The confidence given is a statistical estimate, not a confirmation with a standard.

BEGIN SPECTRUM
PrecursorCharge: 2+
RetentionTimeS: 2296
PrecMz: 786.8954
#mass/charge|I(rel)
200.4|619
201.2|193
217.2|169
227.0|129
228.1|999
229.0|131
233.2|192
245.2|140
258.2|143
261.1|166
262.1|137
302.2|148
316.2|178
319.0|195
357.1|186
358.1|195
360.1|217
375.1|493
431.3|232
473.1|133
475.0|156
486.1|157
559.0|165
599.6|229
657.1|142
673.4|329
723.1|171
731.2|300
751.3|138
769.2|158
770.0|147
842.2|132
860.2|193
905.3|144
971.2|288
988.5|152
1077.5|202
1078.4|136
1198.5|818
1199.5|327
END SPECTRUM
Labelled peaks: 431.3 y3 +HFK, 559.0 y4 +Q, 731.2 y6 +GD, 860.2 y7 +E, 988.5 y8 +Q, 1198.5 y10 +PI, 599.6 y10++, 673.4 y11++ +F, 228.1 b2 +NI, 375.1 b3 +F, 357.1 b3-H2O, 358.1 b3-NH3, 200.4 a2, 1199.5 y10 13C
Best match: NIFPIQEGDQHFK
Chance of being right: 99%
Elemental formula: C72H105N19O21
Matched intensity: 55%
Bonds covered: 7 of 12
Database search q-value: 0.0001
Source protein: Uncharacterized protein YeaD (yeaD, P94475)
Location: 287-299
Organism: Bacillus subtilis
Neutral mass: 1571.776 Da

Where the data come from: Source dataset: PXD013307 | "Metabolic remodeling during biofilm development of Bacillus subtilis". Species of origin: Bacillus subtilis subsp. subtilis NCIB 3610 = ATCC 6051 = DSM 10. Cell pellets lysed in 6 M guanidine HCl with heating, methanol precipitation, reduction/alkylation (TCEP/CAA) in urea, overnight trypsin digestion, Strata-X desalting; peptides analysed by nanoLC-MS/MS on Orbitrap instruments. Sample conditions: strain: NCIB 3610; material: pellicle biofilm cells; time: 32 h. The peptides come from proteins digested with trypsin. Ions fragmented via HCD. Low-resolution MS/MS; allow 0.5 m/z on fragment masses.